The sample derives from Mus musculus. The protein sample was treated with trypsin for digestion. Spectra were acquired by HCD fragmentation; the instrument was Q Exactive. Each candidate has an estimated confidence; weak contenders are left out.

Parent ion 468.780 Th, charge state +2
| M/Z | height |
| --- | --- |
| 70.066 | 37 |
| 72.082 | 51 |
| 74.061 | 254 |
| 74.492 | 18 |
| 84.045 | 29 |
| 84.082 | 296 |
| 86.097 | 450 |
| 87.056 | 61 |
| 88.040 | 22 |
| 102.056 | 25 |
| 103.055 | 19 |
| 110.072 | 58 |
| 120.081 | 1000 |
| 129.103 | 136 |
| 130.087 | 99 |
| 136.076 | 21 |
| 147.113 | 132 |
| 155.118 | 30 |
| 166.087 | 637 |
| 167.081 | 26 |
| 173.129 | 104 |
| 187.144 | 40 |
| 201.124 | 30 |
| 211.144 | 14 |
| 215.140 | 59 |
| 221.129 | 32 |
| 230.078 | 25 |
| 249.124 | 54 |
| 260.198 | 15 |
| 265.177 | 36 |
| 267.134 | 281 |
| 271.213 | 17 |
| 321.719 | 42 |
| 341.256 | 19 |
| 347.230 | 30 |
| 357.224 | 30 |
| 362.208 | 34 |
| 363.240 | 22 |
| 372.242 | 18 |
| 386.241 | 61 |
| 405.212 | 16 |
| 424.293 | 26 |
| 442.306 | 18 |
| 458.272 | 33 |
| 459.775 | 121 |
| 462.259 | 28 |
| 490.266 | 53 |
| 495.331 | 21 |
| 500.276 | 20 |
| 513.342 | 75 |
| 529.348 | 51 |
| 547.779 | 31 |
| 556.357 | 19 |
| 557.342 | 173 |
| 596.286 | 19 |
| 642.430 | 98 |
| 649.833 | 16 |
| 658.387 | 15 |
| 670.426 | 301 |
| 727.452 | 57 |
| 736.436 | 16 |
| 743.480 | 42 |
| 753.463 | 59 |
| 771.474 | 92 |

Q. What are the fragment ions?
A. 72.082 [imm(V)], 74.061 [imm(T)], 86.097 [imm(L/I)], 120.081 [imm(F)], 166.087 [y1], 173.129 [a2], 187.144 [internal-LT-CO], 201.124 [b2], 215.140 [internal-LT], 221.129 [b4-NH3(2+)], 249.124 [y2-H2O], 267.134 [y2], 357.224 [b3], 362.208 [y3-H2O], 386.241 [b7(2+)], 458.272 [b4], 459.775 [prec-H2O(2+)], 529.348 [a5], 557.342 [b5], 642.430 [a6], 670.426 [b6], 736.436 [y6], 743.480 [a7], 753.463 [b7-H2O], 771.474 [b7]

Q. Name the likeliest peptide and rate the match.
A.
1. SIRTVLTF (99%)

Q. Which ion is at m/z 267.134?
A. The peak at m/z 267.134 belongs to y2, i.e. the last 2 residues (TF), charge 1+.